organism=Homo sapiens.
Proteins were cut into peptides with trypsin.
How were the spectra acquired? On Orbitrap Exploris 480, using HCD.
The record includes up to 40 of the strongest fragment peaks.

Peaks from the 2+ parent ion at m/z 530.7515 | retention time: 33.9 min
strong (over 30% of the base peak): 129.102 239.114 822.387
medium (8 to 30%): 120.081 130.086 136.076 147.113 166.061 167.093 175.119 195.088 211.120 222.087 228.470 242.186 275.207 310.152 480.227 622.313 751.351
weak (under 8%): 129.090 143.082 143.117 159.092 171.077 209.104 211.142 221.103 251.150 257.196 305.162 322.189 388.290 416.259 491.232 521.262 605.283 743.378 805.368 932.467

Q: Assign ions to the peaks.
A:
175.119  y1 +R
322.189  y2 +F
622.313  y4 +NW
751.351  y5 +E
822.387  y6 +A
480.227  y7++ +H
239.114  b2 +TH
310.152  b3 +A
305.162  y2-NH3
605.283  y4-NH3
805.368  y6-NH3
221.103  b2-H2O
211.120  a2
209.104  internal HA
120.081  immonium F
159.092  immonium W

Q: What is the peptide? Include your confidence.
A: THAENWFR
Probability correct: 99%

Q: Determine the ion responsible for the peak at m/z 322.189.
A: m/z 322.189, ion y2, the last 2 residues (FR), charge 1+.

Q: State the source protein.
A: Zinc finger protein 512B (ZNF512B, Q96KM6), residues 806 to 813.

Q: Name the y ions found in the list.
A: y1, y2, y4, y5, y6 and y7.